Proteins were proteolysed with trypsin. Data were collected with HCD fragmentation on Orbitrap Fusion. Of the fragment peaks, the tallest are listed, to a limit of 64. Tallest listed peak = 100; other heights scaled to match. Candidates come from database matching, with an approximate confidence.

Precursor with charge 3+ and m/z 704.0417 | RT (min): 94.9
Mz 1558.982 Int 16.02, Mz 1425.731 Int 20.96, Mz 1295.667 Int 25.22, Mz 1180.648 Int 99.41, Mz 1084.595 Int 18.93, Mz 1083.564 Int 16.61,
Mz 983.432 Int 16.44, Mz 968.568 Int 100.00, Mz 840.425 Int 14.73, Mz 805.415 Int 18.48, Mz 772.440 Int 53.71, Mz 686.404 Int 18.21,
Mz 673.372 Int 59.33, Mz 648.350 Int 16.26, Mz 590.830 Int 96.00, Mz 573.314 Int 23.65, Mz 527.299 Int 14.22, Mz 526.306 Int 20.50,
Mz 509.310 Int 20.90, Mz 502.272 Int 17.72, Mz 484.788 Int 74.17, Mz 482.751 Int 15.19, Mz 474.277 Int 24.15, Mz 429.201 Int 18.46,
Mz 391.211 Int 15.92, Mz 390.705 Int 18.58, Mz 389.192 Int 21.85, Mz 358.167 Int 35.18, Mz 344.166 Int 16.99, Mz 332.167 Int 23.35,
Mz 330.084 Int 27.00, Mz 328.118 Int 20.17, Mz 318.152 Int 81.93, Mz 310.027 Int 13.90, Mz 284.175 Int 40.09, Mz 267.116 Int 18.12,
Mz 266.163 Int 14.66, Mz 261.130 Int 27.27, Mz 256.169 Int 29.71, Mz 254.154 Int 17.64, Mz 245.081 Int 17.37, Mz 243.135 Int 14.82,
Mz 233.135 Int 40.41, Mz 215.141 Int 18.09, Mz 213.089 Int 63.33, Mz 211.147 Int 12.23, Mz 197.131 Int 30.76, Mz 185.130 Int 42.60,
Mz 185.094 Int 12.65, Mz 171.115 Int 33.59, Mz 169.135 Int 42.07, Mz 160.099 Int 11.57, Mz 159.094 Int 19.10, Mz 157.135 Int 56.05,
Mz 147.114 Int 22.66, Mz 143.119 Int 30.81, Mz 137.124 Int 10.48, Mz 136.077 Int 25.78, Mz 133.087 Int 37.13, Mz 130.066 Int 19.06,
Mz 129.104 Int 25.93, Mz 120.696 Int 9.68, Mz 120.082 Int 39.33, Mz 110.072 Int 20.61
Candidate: GLM(+15.99)IAAIEDPDPVVFLEHK (prob. 99%)
PTMs: oxidation on M3; Explained intensity: 78%; Bond coverage: 14 of 18; Measured neutral mass: 2109.103 Da; Order not fixed by the main ion series: G1-L2, P10-D11, P12-V13, L16-E17
Explained peaks: 147.114 = y1, 284.175 = y2, 526.306 = y4, 673.372 = y5, 772.440 = y6, 968.568 = y8, 484.788 = y8²⁺, 1180.648 = y10, 590.830 = y10²⁺, 1295.667 = y11, 648.350 = y11²⁺, 840.425 = y15²⁺, 171.115 = b2, 318.152 = b3, 502.272 = b5, 573.314 = b6, 686.404 = b7, 129.104 = y1-H2O, 266.163 = y2-H2O, 254.154 = b3-CH4SO, 509.310 = b6-CH4SO, 143.119 = a2, 474.277 = a5, 157.135 = int. IA-CO, 169.135 = int. PV-CO, 185.094 = int. DP-CO, 185.130 = int. IA, 197.131 = int. PV, 213.089 = int. DP, 215.141 = int. IE-CO, 233.135 = int. LM(+15.99)-CO, 243.135 = int. IE, 245.081 = int. ED, 256.169 = int. IAA, 261.130 = int. LM(+15.99), 328.118 = int. DPD, 332.167 = int. M(+15.99)IA, 358.167 = int. IED, 429.201 = int. AIED, 110.072 = Imm-H, 120.082 = Imm-F